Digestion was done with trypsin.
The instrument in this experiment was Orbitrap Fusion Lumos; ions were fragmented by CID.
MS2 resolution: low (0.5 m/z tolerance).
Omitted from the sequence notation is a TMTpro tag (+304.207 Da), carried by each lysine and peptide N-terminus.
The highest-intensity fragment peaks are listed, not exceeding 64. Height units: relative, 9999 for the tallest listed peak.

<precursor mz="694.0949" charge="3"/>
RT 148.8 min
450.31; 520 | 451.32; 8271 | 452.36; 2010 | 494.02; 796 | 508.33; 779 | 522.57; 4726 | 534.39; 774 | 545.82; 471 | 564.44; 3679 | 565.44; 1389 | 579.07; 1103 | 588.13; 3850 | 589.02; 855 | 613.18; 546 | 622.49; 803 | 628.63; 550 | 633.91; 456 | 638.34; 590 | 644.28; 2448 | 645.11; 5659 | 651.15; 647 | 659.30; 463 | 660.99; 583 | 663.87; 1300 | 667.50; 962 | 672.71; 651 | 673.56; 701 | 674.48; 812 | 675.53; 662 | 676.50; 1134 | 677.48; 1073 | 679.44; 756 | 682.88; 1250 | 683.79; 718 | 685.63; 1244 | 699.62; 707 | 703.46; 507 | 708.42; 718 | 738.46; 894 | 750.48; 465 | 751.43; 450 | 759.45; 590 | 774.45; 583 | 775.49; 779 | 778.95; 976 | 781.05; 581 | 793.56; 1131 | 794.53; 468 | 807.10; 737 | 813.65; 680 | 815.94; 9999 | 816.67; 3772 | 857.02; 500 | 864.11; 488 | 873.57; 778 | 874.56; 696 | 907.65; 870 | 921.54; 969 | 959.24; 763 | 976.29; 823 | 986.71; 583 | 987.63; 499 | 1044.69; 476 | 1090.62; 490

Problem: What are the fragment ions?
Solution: y1 +K 451.32, y2 +L 564.44, y4 +TQ 793.56, b5 774.45, b6 +V 873.57, b7 +L 986.71, b8²⁺ +G 522.57, b9²⁺ +M 588.13, b13²⁺ 815.94, y3-H2O 674.48, y4-H2O 775.49, b9-H2O²⁺ 579.07, y1 13C 452.36, y2 13C 565.44, y4 13C 794.53

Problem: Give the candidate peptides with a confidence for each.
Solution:
1) IGDAIVLGMITQLK, probability 0.99

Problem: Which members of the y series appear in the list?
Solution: y1, y2 and y4.

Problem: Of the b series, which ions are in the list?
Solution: b5, b6, b7, b8, b9 and b13.

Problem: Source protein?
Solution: DNA polymerase epsilon subunit 2 (POLE2, P56282), residues 178 to 191.

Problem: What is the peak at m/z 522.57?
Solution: Ion: b8²⁺. m/z: 522.57. Corresponds to the first 8 residues (IGDAIVLG), charge 2+.